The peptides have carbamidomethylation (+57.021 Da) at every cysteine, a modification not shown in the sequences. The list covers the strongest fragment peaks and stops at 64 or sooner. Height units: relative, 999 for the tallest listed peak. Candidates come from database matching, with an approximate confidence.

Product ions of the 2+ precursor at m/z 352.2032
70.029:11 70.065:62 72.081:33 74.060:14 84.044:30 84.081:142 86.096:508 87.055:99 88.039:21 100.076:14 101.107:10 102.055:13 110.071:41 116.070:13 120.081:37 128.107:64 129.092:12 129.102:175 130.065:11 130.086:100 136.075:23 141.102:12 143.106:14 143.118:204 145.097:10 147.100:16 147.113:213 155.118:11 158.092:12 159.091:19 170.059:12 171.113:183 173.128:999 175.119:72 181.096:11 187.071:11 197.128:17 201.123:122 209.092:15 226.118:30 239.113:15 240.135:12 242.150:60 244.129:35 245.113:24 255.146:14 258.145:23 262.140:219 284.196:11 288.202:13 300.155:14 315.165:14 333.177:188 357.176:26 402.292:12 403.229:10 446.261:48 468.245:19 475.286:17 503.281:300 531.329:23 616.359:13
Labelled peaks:
- 147.113: y1
- 262.140: y2
- 333.177: y3
- 446.261: y4
- 503.281: y5
- 201.123: b2
- 258.145: b3
- 129.102: y1-H2O
- 130.086: y1-NH3
- 244.129: y2-H2O
- 245.113: y2-NH3
- 315.165: y3-H2O
- 240.135: b3-H2O
- 173.128: a2
- 143.118: internal-LG-CO
- 171.113: internal-LG
- 187.071: internal-AD
- 242.150: internal-GLA
- 284.196: internal-LGL
- 300.155: internal-LAD
- 357.176: internal-GLAD
- 84.081: imm(K-NH3)
- 86.096: imm(L/I)
- 88.039: imm(D)
- 101.107: imm(K)
ID: SLGLADK, probability 99%
Modified residues: none
Molecular formula: C30H54N8O11
Error: +0.9 ppm
Intensity explained: 81%
Backbone bonds with an ion: 5 of 6
Taxon: Toxoplasma gondii
Observed mass: 702.392 Da

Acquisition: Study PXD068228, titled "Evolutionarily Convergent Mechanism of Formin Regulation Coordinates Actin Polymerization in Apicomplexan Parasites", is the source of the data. The sample is from Toxoplasma gondii ME49. Sample details: strain: ME49; extract: in-gel tryptic digest. Protein digestion was performed with trypsin. MS/MS acquired on Orbitrap Eclipse.